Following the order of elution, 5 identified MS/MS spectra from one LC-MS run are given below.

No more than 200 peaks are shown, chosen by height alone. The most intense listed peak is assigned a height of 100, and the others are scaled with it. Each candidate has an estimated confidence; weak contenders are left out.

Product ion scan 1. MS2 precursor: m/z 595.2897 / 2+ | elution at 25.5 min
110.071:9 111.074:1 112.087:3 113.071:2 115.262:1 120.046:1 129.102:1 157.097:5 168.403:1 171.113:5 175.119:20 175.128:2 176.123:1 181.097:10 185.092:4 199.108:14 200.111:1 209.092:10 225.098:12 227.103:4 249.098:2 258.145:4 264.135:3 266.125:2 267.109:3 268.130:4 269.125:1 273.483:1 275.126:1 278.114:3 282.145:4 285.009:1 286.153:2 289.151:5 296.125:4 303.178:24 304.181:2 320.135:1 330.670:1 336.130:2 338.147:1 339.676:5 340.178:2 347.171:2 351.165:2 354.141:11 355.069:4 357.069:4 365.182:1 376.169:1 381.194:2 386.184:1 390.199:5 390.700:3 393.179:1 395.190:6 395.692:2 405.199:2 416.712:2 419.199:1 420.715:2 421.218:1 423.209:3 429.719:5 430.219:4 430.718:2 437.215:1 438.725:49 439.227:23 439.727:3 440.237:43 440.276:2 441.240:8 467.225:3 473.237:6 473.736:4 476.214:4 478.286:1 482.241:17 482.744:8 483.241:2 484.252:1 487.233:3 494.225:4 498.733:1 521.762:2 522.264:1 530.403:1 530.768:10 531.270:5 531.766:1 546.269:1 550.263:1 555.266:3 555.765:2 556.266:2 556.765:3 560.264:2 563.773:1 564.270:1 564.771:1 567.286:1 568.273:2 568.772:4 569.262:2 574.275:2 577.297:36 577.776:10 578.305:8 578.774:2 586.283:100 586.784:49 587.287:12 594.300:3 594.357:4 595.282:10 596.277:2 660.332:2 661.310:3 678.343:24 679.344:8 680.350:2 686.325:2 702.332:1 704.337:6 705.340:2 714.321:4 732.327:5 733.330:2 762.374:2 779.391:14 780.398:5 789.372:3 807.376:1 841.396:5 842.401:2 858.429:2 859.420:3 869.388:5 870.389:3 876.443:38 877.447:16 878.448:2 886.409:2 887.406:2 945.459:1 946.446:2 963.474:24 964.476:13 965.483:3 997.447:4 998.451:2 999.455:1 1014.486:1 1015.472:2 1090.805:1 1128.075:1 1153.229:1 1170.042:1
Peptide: EPSPTTHHQR (confident)
Explained peaks: 175.12 = y1; 303.18 = y2; 440.24 = y3; 577.30 = y4; 678.34 = y5; 339.68 = y5^2; 779.39 = y6; 390.20 = y6^2; 876.44 = y7; 438.73 = y7^2; 963.47 = y8; 482.24 = y8^2; 530.77 = y9^2; 227.10 = b2; 286.15 = y2-NH3; 423.21 = y3-NH3; 560.26 = y4-NH3; 660.33 = y5-H2O; 661.31 = y5-NH3; 330.67 = y5-H2O^2; 381.19 = y6-H2O^2; 858.43 = y7-H2O; 859.42 = y7-NH3; 429.72 = y7-H2O^2; 945.46 = y8-H2O; 946.45 = y8-NH3; 473.24 = y8-H2O^2; 521.76 = y9-H2O^2; 209.09 = b2-H2O; 296.13 = b3-H2O; 393.18 = b4-H2O; 494.23 = b5-H2O; 732.33 = b7-H2O; 869.39 = b8-H2O; 997.45 = b9-H2O; 199.11 = a2; 586.28 = parent-H2O^2; 157.10 = int(PS-CO); 185.09 = int(PS); 264.14 = int(PSP-H2O); 266.13 = int(HQ); 275.13 = int(HH); 282.15 = int(PSP); 437.22 = int(PTTH); 574.28 = int(PTTHH); 702.33 = int(PTTHHQ); 110.07 = imm(H); 112.09 = imm(R-NH3); 111.07 = imm(H) iso1; 176.12 = y1 iso1; 200.11 = a2 iso1; 304.18 = y2 iso1; 340.18 = y5^2 iso1; 390.70 = y6^2 iso1; 430.22 = y7-H2O^2 iso1; 430.72 = y7-H2O^2 iso2; 439.23 = y7^2 iso1; 439.73 = y7^2 iso2; 441.24 = y3 iso1; 473.74 = y8-H2O^2 iso1; 482.74 = y8^2 iso1; 483.24 = y8^2 iso2; 522.26 = y9-H2O^2 iso1; 531.27 = y9^2 iso1; 531.77 = y9^2 iso2; 578.31 = y4 iso1; 586.78 = parent-H2O^2 iso1; 587.29 = parent-H2O^2 iso2; 679.34 = y5 iso1; 680.35 = y5 iso2; 733.33 = b7-H2O iso1; 780.40 = y6 iso1; 870.39 = b8-H2O iso1; 877.45 = y7 iso1; 878.45 = y7 iso2; 964.48 = y8 iso1; 965.48 = y8 iso2; 998.45 = b9-H2O iso1; 999.46 = b9-H2O iso2

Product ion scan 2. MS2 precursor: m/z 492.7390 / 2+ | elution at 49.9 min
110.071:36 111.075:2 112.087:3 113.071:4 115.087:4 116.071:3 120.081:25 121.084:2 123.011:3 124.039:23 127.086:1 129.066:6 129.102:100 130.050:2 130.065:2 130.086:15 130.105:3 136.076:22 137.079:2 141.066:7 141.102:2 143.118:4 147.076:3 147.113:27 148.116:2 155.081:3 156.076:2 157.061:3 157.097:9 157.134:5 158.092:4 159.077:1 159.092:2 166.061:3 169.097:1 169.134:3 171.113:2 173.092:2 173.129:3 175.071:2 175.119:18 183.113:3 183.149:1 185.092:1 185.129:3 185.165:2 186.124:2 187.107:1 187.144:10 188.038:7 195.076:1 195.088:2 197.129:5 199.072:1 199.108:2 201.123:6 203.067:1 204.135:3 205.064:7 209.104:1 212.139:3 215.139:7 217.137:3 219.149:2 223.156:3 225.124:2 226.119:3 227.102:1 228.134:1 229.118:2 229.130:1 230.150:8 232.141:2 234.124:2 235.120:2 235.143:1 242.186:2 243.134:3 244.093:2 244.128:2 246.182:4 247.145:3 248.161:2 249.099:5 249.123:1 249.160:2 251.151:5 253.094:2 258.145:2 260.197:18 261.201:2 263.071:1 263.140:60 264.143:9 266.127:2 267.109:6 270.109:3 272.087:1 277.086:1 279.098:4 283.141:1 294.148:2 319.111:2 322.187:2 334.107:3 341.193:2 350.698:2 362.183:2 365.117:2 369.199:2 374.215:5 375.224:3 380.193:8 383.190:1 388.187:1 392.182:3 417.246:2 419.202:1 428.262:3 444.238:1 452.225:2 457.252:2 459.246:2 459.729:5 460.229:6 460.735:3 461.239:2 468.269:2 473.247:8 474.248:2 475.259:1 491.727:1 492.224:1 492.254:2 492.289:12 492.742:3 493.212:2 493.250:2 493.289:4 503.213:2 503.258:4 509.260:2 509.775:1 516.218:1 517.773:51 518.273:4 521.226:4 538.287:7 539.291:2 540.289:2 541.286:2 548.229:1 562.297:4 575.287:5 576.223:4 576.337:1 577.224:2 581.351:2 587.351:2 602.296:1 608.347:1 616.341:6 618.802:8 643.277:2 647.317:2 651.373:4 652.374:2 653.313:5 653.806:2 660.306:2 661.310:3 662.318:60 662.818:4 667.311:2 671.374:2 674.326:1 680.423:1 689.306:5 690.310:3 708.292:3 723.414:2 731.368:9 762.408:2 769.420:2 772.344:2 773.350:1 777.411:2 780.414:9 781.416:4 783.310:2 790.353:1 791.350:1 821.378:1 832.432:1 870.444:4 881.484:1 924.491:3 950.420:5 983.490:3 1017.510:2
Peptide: GM[+15.9949]ELYDIK (fairly confident)
Explained peaks: 147.11 = y1; 260.20 = y2; 375.22 = y3; 538.29 = y4; 651.37 = y5; 780.41 = y6; 205.06 = b2; 334.11 = b3; 129.10 = y1-H2O; 130.09 = y1-NH3; 242.19 = y2-H2O; 762.41 = y6-H2O; 141.07 = b2-CH4SO; 270.11 = b3-CH4SO; 383.19 = b4-CH4SO; 492.74 = parent^2; 136.08 = imm(Y); 137.08 = imm(Y) iso1; 148.12 = y1 iso1; 261.20 = y2 iso1; 539.29 = y4 iso1; 652.37 = y5 iso1; 781.42 = y6 iso1

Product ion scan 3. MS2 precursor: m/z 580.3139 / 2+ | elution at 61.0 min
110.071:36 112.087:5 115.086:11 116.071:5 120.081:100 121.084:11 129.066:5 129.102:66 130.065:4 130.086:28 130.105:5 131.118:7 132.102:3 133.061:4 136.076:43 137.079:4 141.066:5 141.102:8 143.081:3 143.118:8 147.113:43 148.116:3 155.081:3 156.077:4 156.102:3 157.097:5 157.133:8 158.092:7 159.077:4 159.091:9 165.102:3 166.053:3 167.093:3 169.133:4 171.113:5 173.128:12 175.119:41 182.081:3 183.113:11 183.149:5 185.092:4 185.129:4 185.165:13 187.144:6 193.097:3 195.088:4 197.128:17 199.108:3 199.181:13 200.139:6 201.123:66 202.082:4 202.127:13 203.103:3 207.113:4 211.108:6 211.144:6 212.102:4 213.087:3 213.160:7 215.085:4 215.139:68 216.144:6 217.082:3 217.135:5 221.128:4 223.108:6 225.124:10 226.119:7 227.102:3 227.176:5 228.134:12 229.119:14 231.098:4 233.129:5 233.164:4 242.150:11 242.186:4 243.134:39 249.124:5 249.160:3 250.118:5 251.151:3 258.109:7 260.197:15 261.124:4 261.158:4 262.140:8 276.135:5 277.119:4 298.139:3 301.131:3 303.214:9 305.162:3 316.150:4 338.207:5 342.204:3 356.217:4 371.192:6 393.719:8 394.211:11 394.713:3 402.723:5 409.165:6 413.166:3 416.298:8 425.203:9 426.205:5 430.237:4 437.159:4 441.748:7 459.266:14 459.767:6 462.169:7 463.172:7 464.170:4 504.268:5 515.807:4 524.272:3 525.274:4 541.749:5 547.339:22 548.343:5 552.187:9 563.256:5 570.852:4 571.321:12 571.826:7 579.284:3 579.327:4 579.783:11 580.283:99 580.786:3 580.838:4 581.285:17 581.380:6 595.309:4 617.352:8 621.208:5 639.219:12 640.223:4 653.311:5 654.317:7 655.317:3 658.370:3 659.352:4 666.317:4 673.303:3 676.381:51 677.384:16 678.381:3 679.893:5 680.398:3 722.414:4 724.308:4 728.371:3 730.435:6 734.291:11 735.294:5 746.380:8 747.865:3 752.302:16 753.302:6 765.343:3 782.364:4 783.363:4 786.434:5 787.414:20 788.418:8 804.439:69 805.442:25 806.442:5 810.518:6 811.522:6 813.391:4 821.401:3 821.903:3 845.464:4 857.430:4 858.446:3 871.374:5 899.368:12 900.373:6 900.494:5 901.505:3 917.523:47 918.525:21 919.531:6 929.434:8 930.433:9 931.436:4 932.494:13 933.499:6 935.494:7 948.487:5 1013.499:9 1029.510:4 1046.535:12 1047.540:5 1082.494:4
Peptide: INSDILDEIK (fairly confident)
Explained peaks: 147.11 = y1; 260.20 = y2; 504.27 = y4; 617.35 = y5; 730.44 = y6; 845.46 = y7; 932.49 = y8; 1046.54 = y9; 228.13 = b2; 129.10 = y1-H2O; 130.09 = y1-NH3; 242.19 = y2-H2O; 1029.51 = y9-NH3; 211.11 = b2-NH3; 298.14 = b3-NH3; 413.17 = b4-NH3; 200.14 = a2; 130.11 = y1-H2O iso1; 148.12 = y1 iso1; 933.50 = y8 iso1; 1047.54 = y9 iso1

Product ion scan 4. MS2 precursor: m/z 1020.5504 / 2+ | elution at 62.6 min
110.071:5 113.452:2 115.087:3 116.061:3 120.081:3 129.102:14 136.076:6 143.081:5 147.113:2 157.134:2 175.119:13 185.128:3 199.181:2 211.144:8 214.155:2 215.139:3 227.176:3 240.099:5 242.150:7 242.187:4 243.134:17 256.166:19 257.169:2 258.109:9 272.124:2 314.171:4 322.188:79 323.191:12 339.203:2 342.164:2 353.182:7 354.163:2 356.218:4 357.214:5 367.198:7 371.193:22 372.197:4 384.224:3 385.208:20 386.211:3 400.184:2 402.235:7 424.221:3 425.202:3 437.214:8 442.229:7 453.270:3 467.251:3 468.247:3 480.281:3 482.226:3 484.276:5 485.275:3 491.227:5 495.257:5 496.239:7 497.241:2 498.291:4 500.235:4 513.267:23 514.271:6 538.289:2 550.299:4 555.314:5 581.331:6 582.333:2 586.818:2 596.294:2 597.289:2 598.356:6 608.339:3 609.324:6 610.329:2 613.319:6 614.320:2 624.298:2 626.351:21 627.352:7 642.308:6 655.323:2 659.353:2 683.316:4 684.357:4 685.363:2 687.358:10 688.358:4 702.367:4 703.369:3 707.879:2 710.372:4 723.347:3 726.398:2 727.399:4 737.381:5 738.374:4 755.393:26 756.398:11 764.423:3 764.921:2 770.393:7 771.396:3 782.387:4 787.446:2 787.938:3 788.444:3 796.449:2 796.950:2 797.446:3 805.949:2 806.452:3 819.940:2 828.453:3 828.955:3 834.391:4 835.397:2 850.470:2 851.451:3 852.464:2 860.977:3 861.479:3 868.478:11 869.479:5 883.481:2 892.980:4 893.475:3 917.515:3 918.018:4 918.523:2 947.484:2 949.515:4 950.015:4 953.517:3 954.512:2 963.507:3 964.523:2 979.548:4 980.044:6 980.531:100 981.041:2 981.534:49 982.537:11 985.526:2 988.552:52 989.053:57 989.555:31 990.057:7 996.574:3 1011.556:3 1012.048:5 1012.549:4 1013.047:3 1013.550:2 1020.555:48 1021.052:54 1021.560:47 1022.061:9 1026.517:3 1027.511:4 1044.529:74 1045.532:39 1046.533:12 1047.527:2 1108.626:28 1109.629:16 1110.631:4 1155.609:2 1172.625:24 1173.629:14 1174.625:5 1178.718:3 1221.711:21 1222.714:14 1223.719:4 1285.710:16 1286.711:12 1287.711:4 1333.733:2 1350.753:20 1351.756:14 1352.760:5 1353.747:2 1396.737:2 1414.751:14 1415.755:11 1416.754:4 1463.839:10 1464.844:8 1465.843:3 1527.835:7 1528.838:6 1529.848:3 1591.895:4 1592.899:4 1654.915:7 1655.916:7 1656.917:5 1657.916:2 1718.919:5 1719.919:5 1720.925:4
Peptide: AALEQLELKPIM[+15.9949]HLDFR (confident)
Explained peaks: 175.12 = y1; 322.19 = y2; 437.21 = y3; 550.30 = y4; 687.36 = y5; 834.39 = y6; 947.48 = y7; 1044.53 = y8; 1172.63 = y9; 586.82 = y9^2; 1285.71 = y10; 1414.75 = y11; 707.88 = y11^2; 1527.84 = y12; 764.42 = y12^2; 828.45 = y13^2; 892.98 = y14^2; 949.52 = y15^2; 143.08 = b2; 256.17 = b3; 385.21 = b4; 513.27 = b5; 626.35 = b6; 755.39 = b7; 868.48 = b8; 996.57 = b9; 1718.92 = b15; 770.39 = y6-CH4SO; 883.48 = y7-CH4SO; 980.53 = y8-CH4SO; 1026.52 = y8-H2O; 1027.51 = y8-NH3; 1108.63 = y9-CH4SO; 1221.71 = y10-CH4SO; 1350.75 = y11-CH4SO; 1396.74 = y11-H2O; 1463.84 = y12-CH4SO; 1591.90 = y13-CH4SO; 796.45 = y13-CH4SO^2; 819.94 = y13-NH3^2; 860.98 = y14-CH4SO^2; 917.52 = y15-CH4SO^2; 367.20 = b4-H2O; 495.26 = b5-H2O; 496.24 = b5-NH3; 608.34 = b6-H2O; 609.32 = b6-NH3; 737.38 = b7-H2O; 738.37 = b7-NH3; 850.47 = b8-H2O; 851.45 = b8-NH3; 979.55 = b9-NH3; 1654.92 = b15-CH4SO; 115.09 = a2; 357.21 = a4; 485.28 = a5; 598.36 = a6; 727.40 = a7; 988.55 = parent-CH4SO^2; 1011.56 = parent-H2O^2; 1020.56 = parent^2; 157.13 = int(AL-CO); 185.13 = int(AL); 211.14 = int(PI); 214.16 = int(QL-CO); 215.14 = int(LE-CO); 240.10 = int(EQ-H2O); 242.15 = int(QL); 242.19 = int(LK); 243.13 = int(LE); 258.11 = int(EQ); 314.17 = int(ALE); 353.18 = int(LEQ-H2O); 356.22 = int(LEL); 371.19 = int(LEQ); 442.23 = int(ALEQ); 484.28 = int(LEQL); 500.24 = int(EQLE); 723.35 = int(PIM[+15.9949]HLD); 110.07 = imm(H); 120.08 = imm(F); 257.17 = b3 iso1; 323.19 = y2 iso1; 372.20 = int(LEQ) iso1; 386.21 = b4 iso1; 497.24 = b5-NH3 iso1; 514.27 = b5 iso1; 610.33 = b6-NH3 iso1; 627.35 = b6 iso1; 688.36 = y5 iso1; 756.40 = b7 iso1; 764.92 = y12^2 iso1; 771.40 = y6-CH4SO iso1; 796.95 = y13-CH4SO^2 iso1; 797.45 = y13-CH4SO^2 iso2; 828.96 = y13^2 iso1; 835.40 = y6 iso1; 861.48 = y14-CH4SO^2 iso1; 869.48 = b8 iso1; 893.48 = y14^2 iso1; 918.02 = y15-CH4SO^2 iso1; 918.52 = y15-CH4SO^2 iso2; 950.02 = y15^2 iso1; 981.53 = y8-CH4SO iso1; 982.54 = y8-CH4SO iso2; 989.05 = parent-CH4SO^2 iso1; 989.56 = parent-CH4SO^2 iso2; 990.06 = parent-CH4SO^2 iso3; 1021.05 = parent^2 iso1; 1021.56 = parent^2 iso2; 1022.06 = parent^2 iso3; 1045.53 = y8 iso1; 1046.53 = y8 iso2; 1047.53 = y8 iso3; 1109.63 = y9-CH4SO iso1; 1110.63 = y9-CH4SO iso2; 1173.63 = y9 iso1; 1174.63 = y9 iso2; 1222.71 = y10-CH4SO iso1; 1223.72 = y10-CH4SO iso2; 1286.71 = y10 iso1; 1287.71 = y10 iso2; 1351.76 = y11-CH4SO iso1; 1352.76 = y11-CH4SO iso2; 1415.76 = y11 iso1; 1416.75 = y11 iso2; 1464.84 = y12-CH4SO iso1; 1465.84 = y12-CH4SO iso2; 1528.84 = y12 iso1; 1529.85 = y12 iso2; 1592.90 = y13-CH4SO iso1; 1655.92 = b15-CH4SO iso1; 1656.92 = b15-CH4SO iso2; 1657.92 = b15-CH4SO iso3; 1719.92 = b15 iso1; 1720.93 = b15 iso2

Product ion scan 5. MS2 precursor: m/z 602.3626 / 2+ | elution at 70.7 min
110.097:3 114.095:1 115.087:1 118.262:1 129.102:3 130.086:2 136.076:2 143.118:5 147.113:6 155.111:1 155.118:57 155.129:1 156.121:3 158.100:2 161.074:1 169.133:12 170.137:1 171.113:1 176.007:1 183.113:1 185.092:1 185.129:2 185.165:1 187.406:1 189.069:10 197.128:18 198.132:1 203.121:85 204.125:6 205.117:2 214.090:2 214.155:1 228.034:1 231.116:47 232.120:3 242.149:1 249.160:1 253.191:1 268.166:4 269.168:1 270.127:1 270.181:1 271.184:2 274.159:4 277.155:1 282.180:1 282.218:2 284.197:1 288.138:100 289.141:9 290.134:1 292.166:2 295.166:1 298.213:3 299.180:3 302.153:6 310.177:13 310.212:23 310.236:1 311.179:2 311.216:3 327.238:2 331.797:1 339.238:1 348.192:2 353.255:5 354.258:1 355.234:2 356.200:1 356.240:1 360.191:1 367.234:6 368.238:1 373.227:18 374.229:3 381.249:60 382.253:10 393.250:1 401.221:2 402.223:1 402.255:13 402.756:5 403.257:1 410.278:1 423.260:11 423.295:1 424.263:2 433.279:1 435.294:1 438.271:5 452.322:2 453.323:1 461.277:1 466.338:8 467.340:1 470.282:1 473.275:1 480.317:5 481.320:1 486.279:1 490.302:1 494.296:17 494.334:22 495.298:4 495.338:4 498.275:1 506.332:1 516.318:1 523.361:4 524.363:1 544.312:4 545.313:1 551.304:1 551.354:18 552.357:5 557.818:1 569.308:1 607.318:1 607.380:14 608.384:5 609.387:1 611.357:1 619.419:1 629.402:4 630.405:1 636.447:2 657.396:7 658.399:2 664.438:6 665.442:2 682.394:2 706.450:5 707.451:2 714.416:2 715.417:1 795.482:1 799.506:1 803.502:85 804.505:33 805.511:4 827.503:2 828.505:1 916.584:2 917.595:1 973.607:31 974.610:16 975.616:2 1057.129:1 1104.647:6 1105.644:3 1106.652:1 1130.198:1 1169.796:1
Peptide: VMGLPVIAIYK (confident)
Explained peaks: 147.11 = y1; 310.18 = y2; 423.26 = y3; 494.30 = y4; 607.38 = y5; 706.45 = y6; 803.50 = y7; 402.26 = y7^2; 916.58 = y8; 973.61 = y9; 1104.65 = y10; 231.12 = b2; 288.14 = b3; 401.22 = b4; 498.28 = b5; 129.10 = y1-H2O; 130.09 = y1-NH3; 292.17 = y2-H2O; 544.31 = y10-NH3^2; 270.13 = b3-H2O; 203.12 = a2; 373.23 = a4; 470.28 = a5; 143.12 = int(GL-CO); 161.07 = int(MG-CO); 169.13 = int(PV-CO); 171.11 = int(GL); 185.13 = int(IA); 189.07 = int(MG); 197.13 = int(PV); 249.16 = int(IY-CO); 268.17 = int(GLP); 277.16 = int(IY); 284.20 = int(VIA); 298.21 = int(IAI); 302.15 = int(MGL); 310.21 = int(LPV); 348.19 = int(AIY); 367.23 = int(GLPV); 381.25 = int(PVIA); 423.30 = int(LPVI); 461.28 = int(IAIY); 494.33 = int(PVIAI); 657.40 = int(PVIAIY); 136.08 = imm(Y); 170.14 = int(PV-CO) iso1; 198.13 = int(PV) iso1; 204.13 = a2 iso1; 232.12 = b2 iso1; 269.17 = int(GLP) iso1; 289.14 = b3 iso1; 311.18 = y2 iso1; 311.22 = int(LPV) iso1; 368.24 = int(GLPV) iso1; 374.23 = a4 iso1; 382.25 = int(PVIA) iso1; 402.22 = b4 iso1; 402.76 = y7^2 iso1; 403.26 = y7^2 iso2; 424.26 = y3 iso1; 495.30 = y4 iso1; 495.34 = int(PVIAI) iso1; 608.38 = y5 iso1; 609.39 = y5 iso2; 658.40 = int(PVIAIY) iso1; 707.45 = y6 iso1; 804.51 = y7 iso1; 805.51 = y7 iso2; 917.60 = y8 iso1; 974.61 = y9 iso1; 975.62 = y9 iso2; 1105.64 = y10 iso1; 1106.65 = y10 iso2

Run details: Digestion enzyme: trypsin. Spectra were acquired by HCD fragmentation; the instrument was Orbitrap Exploris 480.